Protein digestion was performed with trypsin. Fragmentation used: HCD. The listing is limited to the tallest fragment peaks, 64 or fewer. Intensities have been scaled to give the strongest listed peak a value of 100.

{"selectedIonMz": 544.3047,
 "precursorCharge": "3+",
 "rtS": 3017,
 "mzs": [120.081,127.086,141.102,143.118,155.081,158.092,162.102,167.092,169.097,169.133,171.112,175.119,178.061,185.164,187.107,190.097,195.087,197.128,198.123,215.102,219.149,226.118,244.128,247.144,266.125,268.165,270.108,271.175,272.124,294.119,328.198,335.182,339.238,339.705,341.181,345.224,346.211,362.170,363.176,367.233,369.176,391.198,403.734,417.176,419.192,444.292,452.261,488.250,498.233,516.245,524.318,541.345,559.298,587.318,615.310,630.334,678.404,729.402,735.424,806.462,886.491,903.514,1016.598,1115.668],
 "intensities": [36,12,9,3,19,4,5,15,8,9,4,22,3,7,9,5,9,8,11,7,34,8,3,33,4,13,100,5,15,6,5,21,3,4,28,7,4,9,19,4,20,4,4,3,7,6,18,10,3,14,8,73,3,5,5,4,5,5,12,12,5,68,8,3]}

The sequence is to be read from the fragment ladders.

The precursor at m/z 544.3047, charge 3+, has a neutral mass of 1629.892 Da.

Reading the y ions from the C-terminus, with water plus a proton (19.018) as the start:
y1 175.119: +156.101 = R
y3 345.224: +170.105 = possibly A + V, or G + L/I
y4 444.292: +99.068 = V
y5 541.345: +97.053 = P
y6 678.404: +137.059 = H
y7 735.424: +57.020 = G
y8 806.462: +71.038 = A
y9 903.514: +97.052 = P
y10 1016.598: +113.084 = L/I
y11 1115.668: +99.070 = V
Whole peptide (MH+) minus the last y ion: 515.23 = unidentified residues

The b ions, taken from the N-terminus, build up from a proton (1.007):
b2 155.081: +154.074 = possibly G + P
b3 270.108: +115.027 = D
b4 369.176: +99.068 = V
b5 516.245: +147.069 = F
b6 615.310: +99.065 = V

These singly charged ions give only part of the sequence: <154.074>DVFVLPAGHPV<170.105>R. L is written for L/I.

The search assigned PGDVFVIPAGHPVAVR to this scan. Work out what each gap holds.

Gap 154.074 -> PG (154.074)
Gap 170.105 -> AV (170.106)
Peptide mass: 1629.899 Da (calculated).

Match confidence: near certain, 99%
Labelled peaks:
- 175.12: y1
- 345.22: y3
- 444.29: y4
- 541.35: y5
- 271.18: y5++
- 678.40: y6
- 339.71: y6++
- 735.42: y7
- 806.46: y8
- 403.73: y8++
- 903.51: y9
- 452.26: y9++
- 1016.60: y10
- 1115.67: y11
- 155.08: b2
- 270.11: b3
- 369.18: b4
- 516.25: b5
- 615.31: b6
- 158.09: y1-NH3
- 328.20: y3-NH3
- 524.32: y5-NH3
- 886.49: y9-NH3
- 498.23: b5-H2O
- 127.09: a2
- 341.18: a4
- 488.25: a5
- 587.32: a6
- 141.10: PA-CO internal
- 143.12: VA-CO internal
- 167.09: GH-CO internal
- 169.10: PA internal
- 169.13: PV-CO internal
- 171.11: VA internal
- 187.11: DV-CO internal
- 195.09: GH internal
- 197.13: PV internal
- 215.10: DV internal
- 219.15: VF-CO internal
- 226.12: PAG internal
- 247.14: VF internal
- 266.13: AGH internal
- 268.17: PVA internal
- 272.12: GDV internal
- 346.21: VFV internal
- 362.17: DVF internal
- 363.18: PAGH internal
- 367.23: PVAV internal
- 419.19: GDVF internal
- 559.30: PAGHPV internal
- 120.08: immonium F